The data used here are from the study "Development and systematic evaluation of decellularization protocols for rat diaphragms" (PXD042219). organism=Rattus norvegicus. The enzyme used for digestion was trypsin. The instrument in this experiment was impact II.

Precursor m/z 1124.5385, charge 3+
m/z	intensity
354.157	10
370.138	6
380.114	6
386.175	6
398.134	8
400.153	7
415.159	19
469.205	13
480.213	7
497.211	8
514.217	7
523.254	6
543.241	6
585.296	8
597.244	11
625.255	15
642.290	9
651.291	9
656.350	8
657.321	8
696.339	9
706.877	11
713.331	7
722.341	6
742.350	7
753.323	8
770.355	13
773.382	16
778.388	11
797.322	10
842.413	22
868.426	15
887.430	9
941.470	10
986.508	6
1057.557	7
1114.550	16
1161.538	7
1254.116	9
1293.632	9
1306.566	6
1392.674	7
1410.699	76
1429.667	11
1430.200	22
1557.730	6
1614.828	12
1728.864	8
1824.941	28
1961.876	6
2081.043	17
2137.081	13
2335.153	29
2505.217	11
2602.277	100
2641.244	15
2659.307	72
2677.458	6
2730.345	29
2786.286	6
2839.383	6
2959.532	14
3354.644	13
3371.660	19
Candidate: no confident match